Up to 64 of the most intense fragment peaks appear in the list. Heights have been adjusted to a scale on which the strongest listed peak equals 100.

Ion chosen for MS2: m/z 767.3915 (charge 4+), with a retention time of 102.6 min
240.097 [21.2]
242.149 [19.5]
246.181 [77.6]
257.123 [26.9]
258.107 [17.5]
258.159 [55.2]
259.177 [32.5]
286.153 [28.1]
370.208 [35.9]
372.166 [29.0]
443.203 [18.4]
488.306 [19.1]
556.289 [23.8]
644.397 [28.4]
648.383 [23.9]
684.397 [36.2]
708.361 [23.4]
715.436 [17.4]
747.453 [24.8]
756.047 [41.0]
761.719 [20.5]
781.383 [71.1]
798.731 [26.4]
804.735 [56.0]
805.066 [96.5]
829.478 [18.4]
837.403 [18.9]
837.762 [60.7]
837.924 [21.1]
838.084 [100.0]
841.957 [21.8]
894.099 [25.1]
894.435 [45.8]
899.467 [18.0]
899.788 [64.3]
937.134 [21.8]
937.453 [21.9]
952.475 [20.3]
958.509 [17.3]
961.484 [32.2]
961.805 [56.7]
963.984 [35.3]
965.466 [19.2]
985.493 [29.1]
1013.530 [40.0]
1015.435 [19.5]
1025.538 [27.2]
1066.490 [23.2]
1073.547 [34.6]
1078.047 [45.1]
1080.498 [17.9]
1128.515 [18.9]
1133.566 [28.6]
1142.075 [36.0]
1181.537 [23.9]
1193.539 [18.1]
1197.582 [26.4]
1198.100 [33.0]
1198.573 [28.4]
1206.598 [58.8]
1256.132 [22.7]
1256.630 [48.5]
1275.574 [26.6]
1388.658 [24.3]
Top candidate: LAGQWVEQEVEDRPEVKDENAGVLEVK - secure
Modifications: none
Theoretical neutral mass: 3065.5306 Da
Mass error: +2.1 ppm
Protein: Box C/D snoRNA protein 1 (ZNHIT6, Q9NWK9)
Species: Homo sapiens
Precursor neutral mass: 3065.537 Da
Matched peaks: internal EQ-H2O = 240.097, b3 = 242.149, y2 = 246.181, internal AGQ = 257.123, internal EQ = 258.107, internal WV-CO = 258.159, internal WV = 286.153, b4 = 370.208, internal GQW = 372.166, internal AGQW = 443.203, y4 = 488.306, b5 = 556.289, y6 = 644.397, y7 = 715.436, y20+++ = 761.719, y21+++ = 804.735, y21+++ iso1 = 805.066, y8 = 829.478, y22+++ = 837.762, y15++ = 841.957, y16++ = 899.467, y23+++ = 899.788, y25+++ = 961.484, y17++ = 963.984, y18++ = 1013.530, y10 = 1073.547, y19++ = 1078.047, y20-NH3++ = 1133.566, y20++ = 1142.075, y21-H2O++ = 1197.582, y21++ = 1206.598, y22++ = 1256.132, y22++ iso1 = 1256.630

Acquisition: The sample was obtained from Homo sapiens. Sample details: strain: K562; treatment: none (nuclear proteome); extract: nuclear extract, FASP digest; method: label-free, SAX fractionation; fraction: SAX pH 3. Protease for the digest: trypsin. Fragmentation method: HCD.